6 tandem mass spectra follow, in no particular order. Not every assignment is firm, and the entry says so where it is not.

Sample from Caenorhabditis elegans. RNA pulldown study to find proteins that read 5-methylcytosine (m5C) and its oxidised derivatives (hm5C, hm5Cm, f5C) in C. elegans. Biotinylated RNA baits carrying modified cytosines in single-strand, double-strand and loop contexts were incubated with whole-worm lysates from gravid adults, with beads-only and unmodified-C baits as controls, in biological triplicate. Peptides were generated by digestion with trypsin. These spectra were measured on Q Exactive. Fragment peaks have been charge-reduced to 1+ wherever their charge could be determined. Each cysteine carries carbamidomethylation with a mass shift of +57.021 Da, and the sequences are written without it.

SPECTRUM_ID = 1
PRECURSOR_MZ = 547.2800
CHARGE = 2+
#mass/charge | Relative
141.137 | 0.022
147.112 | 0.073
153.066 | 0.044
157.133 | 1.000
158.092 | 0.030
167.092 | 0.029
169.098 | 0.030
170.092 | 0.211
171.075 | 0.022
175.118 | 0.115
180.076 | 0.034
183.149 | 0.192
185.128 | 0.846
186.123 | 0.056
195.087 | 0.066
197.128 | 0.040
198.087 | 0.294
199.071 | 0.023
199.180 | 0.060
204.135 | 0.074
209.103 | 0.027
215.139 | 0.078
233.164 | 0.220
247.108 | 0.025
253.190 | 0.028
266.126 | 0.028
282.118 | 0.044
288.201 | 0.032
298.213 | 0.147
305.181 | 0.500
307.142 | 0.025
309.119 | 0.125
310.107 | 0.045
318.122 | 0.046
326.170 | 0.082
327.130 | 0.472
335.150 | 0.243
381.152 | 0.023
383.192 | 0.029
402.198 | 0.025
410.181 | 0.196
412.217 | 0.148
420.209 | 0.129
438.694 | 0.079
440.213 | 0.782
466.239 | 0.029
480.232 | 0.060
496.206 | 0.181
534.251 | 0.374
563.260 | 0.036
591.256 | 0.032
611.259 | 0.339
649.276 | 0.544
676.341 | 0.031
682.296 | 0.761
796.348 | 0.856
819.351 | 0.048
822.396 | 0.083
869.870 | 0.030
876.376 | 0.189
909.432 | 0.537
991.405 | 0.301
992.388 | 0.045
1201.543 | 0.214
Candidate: unidentified

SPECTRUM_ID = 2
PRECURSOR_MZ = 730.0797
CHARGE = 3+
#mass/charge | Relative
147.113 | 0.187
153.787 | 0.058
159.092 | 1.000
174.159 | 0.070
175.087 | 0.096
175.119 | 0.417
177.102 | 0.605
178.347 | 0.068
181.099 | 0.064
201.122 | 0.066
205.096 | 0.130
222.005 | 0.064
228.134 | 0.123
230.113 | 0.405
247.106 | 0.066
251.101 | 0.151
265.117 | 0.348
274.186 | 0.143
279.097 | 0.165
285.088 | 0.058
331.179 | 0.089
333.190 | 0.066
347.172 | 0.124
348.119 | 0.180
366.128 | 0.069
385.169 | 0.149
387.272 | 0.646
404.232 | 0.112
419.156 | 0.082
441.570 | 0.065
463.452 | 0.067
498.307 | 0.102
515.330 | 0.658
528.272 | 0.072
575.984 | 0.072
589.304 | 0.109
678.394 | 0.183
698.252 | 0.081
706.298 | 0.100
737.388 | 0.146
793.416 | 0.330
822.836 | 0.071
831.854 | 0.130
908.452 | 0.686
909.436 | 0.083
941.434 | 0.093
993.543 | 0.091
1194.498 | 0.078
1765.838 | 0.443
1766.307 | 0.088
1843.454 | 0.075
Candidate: unassigned

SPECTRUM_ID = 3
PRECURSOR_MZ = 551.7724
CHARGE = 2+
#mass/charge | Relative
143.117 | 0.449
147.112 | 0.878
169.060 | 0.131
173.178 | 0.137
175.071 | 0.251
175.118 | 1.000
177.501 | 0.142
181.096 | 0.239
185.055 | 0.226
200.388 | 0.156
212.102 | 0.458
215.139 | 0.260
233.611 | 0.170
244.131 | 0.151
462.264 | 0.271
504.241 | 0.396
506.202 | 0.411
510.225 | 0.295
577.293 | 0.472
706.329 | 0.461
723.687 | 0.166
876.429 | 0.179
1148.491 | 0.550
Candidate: EPGLEDSVTR
Assignment confidence: 95%
Identified fragments: y1 175.118; y4 462.264; y5 577.293; y6 706.329; y8 876.429

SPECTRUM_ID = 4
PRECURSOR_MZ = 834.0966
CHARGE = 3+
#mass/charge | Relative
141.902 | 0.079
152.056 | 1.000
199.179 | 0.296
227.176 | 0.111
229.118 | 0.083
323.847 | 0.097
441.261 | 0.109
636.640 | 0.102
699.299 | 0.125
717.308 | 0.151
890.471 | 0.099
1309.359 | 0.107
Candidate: IIYEICDGIEYIHSRNLVHR
Assignment confidence: 60%
Identified fragments: a2 199.179; b2 227.176; y7^2 441.261

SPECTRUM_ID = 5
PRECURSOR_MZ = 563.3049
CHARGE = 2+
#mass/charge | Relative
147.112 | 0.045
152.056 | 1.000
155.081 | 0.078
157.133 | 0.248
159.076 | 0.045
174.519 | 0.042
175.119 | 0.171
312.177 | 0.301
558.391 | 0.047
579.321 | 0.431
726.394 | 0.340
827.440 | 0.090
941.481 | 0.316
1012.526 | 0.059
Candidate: LANTFGALYR
Assignment confidence: 98%
Identified fragments: a2 157.133; y1 175.119; y5 579.321; y6 726.394; y7 827.440; y8 941.481; y9 1012.526

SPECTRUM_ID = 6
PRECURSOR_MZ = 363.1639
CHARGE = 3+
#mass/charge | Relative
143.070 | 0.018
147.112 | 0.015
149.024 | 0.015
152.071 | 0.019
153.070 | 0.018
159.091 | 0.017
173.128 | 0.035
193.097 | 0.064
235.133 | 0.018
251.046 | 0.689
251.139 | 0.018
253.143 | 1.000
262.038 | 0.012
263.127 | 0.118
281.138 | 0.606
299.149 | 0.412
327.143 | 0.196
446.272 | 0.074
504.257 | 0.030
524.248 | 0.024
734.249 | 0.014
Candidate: no confident match